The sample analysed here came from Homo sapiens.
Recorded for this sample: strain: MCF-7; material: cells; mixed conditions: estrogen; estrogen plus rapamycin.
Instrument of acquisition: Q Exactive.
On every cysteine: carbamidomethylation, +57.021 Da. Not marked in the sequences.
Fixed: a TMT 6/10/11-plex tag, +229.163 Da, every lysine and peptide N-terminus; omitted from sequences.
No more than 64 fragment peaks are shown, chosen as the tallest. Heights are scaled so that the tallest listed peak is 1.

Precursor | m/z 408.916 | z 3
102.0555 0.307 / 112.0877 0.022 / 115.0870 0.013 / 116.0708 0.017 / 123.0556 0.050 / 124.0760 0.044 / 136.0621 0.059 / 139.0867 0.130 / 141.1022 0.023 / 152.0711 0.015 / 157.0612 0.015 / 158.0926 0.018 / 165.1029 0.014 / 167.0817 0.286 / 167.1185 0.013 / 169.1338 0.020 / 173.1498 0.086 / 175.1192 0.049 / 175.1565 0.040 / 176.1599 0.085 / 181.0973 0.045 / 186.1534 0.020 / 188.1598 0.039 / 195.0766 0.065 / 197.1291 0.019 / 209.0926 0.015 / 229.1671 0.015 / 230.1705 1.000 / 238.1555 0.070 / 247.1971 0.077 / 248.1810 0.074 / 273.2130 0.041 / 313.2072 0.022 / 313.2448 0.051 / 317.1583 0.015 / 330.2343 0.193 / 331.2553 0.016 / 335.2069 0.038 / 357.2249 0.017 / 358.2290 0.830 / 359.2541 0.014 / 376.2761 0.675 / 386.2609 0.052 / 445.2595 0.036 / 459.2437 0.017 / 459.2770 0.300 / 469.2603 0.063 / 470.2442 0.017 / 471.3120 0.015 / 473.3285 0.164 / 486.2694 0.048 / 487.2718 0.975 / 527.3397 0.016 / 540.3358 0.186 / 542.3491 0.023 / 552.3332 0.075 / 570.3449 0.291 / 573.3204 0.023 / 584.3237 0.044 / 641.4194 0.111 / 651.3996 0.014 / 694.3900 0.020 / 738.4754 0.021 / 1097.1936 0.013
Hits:
1) QEPAPPK	75%
2) EQPPAPK	20%
Annotation for the first candidate: 102.0555 [imm(E)], 230.1705 [cleaved tag], 330.2343 [a(1)], 358.2290 [b(1)], 376.2761 [y(1)], 459.2770 [a(2)], 469.2603 [b(2)-H2O], 470.2442 [b(2)-NH3], 473.3285 [y(2)], 487.2718 [b(2)], 584.3237 [b(3)], 641.4194 [y(4)], 738.4754 [y(5)]